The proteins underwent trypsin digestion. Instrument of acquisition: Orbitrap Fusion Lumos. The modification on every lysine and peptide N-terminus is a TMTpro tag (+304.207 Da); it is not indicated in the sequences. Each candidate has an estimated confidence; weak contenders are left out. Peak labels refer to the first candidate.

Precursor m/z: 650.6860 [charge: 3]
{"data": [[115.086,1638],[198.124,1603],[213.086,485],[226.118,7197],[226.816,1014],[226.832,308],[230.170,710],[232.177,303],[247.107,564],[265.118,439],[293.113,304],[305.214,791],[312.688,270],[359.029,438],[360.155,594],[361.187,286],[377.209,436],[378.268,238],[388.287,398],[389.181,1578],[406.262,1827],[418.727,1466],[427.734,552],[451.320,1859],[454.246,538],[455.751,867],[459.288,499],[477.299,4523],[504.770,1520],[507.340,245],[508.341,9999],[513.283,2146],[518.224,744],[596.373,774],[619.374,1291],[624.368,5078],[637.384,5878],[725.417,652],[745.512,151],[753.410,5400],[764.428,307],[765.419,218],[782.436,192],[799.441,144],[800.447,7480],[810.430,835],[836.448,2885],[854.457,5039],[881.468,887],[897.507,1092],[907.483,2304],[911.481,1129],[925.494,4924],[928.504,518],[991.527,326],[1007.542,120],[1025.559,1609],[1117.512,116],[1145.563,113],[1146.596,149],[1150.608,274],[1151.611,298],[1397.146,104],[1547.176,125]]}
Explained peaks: 198.124 (internal PQ-CO) | 226.118 (internal PQ) | 265.118 (internal YE-CO) | 293.113 (internal YE) | 305.214 (cleaved tag) | 378.268 (a1) | 389.181 (internal PQY) | 406.262 (b1) | 451.320 (y1) | 455.751 (y5-H2O^2+) | 459.288 (b2-H2O) | 477.299 (b2) | 504.770 (y6-NH3^2+) | 508.341 (y2) | 513.283 (y6^2+) | 518.224 (internal PQYE) | 596.373 (a3) | 619.374 (y3-H2O) | 624.368 (b3) | 637.384 (y3) | 725.417 (a4) | 753.410 (b4) | 782.436 (y4-H2O) | 800.447 (y4) | 836.448 (b5-H2O) | 854.457 (b5) | 907.483 (b6-H2O) | 911.481 (y5-NH3) | 925.494 (b6) | 928.504 (y5) | 1007.542 (y6-H2O) | 1025.559 (y6) | 1150.608 (b8) | 1151.611 (b8 M+1)
ID: TAFETAPQYEGK (prob. 99%)
Error: -1.5 ppm
Backbone bonds with an ion: 11 of 11
Precursor neutral mass: 1949.036 Da
Stretches of unproven order: none